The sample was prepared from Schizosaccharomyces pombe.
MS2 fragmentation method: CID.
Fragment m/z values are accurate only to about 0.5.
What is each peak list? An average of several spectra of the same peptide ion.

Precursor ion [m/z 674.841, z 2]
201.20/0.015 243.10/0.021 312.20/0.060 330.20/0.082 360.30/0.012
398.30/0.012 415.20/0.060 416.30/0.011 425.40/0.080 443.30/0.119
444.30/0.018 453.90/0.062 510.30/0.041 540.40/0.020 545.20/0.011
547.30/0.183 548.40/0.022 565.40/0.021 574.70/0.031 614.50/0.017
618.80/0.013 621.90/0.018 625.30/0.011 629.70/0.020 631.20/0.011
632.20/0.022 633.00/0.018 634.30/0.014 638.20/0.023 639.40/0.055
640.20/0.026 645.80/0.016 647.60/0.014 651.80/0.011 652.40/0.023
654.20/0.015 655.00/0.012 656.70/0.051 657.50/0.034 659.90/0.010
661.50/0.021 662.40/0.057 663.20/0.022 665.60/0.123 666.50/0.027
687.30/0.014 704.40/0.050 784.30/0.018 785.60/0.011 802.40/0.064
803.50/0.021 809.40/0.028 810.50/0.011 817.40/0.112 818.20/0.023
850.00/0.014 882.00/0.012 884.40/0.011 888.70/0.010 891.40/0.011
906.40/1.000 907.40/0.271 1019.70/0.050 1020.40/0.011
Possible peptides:
1) LSELPFDPSTSR	0.99
Explained intensity: 70% | Source protein: U3 small nucleolar RNA-associated protein 20 (utp20, O60055) | Location: 618-629
What each peak is: 312.20 is b3-H2O; 330.20 is b3; 415.20 is a4; 425.40 is b4-H2O; 443.30 is b4; 444.30 is b4+i; 453.90 is y8²⁺; 510.30 is y9²⁺; 547.30 is y5; 548.40 is y5+i; 662.40 is y6; 665.60 is precursor-H2O²⁺; 802.40 is b7; 803.50 is b7+i; 809.40 is y7; 810.50 is y7+i; 906.40 is y8; 907.40 is y8+i